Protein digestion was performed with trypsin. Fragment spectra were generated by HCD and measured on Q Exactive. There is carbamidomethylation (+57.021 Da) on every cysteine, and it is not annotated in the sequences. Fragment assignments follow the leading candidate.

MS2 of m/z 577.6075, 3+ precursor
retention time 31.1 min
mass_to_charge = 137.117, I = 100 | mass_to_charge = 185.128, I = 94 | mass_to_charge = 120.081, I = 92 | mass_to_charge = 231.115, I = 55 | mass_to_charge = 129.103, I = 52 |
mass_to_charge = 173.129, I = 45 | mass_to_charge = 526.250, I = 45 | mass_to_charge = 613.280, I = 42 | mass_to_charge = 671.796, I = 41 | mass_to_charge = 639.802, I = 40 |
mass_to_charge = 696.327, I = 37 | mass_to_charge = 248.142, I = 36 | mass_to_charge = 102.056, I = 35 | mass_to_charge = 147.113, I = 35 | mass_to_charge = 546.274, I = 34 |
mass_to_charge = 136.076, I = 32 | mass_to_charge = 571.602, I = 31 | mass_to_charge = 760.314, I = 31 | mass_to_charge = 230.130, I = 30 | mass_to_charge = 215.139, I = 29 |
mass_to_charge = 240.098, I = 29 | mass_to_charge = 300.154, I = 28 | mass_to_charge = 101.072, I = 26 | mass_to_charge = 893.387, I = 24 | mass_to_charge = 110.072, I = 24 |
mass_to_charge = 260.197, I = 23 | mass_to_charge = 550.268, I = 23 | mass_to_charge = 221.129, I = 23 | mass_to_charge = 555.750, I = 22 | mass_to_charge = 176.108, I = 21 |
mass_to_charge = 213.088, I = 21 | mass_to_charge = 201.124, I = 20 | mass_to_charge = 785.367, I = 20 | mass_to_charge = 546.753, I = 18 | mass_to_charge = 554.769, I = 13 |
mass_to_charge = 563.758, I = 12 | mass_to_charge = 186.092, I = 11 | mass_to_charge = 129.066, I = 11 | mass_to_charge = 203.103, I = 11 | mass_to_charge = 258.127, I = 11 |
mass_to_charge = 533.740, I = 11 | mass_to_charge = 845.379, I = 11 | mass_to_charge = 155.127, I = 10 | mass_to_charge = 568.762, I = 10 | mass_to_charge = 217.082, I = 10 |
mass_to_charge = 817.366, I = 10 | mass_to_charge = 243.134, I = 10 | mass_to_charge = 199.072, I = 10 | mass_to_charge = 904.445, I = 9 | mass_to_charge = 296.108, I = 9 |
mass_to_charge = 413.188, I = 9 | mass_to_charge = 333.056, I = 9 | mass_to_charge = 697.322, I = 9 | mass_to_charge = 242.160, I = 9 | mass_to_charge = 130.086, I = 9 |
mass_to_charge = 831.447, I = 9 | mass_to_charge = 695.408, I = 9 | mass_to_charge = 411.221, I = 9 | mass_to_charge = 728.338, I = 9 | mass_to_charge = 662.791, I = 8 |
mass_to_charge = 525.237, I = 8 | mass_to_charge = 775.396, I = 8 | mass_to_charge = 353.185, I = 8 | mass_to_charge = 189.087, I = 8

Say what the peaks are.
- y(1) +R(+10.01), 185.128
- y(2) +D, 300.154
- y(4) +PE, 526.250
- y(5) +S, 613.280
- y(6) +M(+15.99), 760.314
- y(9)^2 +TEK(+8.01), 563.758
- y(11)^2 +SE, 671.796
- y(12)^2 +L, 728.338
- y(11)-64^2, 639.802
- y(11)-18^2, 662.791
- b(2)-18, 258.127
- b(7)-18, 817.366
- a(1), 101.072
- a(2), 248.142
- p-18^3, 571.602
- E immonium, 102.056
- F immonium, 120.081

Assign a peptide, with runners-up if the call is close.
QFLSETEK(+8.01)M(+15.99)SPEDR(+10.01)
Chance of being right: 99%

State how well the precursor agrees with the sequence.
Calc. m/z 577.6055, error +3.4 ppm.

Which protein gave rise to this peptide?
Ubiquitin carboxyl-terminal hydrolase isozyme L1 (UCHL1, P09936, Homo sapiens), residues 116 to 129.